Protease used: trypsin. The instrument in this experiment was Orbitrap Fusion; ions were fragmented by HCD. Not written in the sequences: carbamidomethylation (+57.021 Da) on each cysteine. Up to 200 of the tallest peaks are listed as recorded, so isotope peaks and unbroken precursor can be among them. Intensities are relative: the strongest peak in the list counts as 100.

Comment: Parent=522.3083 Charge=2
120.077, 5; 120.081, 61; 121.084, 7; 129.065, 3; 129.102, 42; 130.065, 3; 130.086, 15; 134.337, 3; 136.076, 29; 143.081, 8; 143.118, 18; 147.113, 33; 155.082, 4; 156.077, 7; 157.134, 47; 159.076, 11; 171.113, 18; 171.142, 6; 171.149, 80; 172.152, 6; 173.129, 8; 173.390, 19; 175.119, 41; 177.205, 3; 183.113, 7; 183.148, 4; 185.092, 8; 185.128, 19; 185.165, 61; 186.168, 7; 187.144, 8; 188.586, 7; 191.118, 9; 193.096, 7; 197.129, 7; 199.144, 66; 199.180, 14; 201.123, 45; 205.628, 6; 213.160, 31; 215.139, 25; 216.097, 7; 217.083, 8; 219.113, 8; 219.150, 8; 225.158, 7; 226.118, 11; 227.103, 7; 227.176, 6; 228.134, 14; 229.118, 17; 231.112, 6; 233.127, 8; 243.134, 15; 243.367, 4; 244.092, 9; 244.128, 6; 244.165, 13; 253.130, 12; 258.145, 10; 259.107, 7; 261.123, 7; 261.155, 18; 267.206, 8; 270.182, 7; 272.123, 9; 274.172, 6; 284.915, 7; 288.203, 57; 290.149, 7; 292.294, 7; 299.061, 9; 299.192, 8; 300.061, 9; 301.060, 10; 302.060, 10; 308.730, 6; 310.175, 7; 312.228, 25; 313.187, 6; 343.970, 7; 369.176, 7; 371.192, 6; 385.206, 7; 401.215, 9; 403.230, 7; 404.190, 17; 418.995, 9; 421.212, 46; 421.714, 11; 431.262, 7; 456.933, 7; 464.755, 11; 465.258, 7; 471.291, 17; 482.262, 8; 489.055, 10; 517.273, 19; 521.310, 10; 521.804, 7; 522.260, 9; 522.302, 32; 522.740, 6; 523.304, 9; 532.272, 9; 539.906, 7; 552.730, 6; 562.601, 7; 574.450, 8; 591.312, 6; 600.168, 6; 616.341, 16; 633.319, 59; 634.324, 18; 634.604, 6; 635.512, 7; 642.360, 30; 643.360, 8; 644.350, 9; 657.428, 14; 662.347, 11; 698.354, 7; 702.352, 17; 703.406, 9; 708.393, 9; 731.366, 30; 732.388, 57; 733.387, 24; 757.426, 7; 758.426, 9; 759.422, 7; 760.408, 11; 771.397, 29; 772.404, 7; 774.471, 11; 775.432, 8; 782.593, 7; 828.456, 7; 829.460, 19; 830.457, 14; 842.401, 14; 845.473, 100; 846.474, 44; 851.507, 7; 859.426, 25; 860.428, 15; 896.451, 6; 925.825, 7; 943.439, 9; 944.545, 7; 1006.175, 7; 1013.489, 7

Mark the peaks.
175.119 = y1; 288.203 = y2; 403.230 = y3; 532.272 = y4; 633.319 = y5; 732.388 = y6; 845.473 = y7; 944.545 = y8; 199.144 = b2; 312.228 = b3; 171.149 = a2; 172.152 = a2 isotope; 634.324 = y5 isotope; 733.387 = y6 isotope; 846.474 = y7 isotope

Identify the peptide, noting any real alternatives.
VVLVTEDIR
Match confidence: high, 99%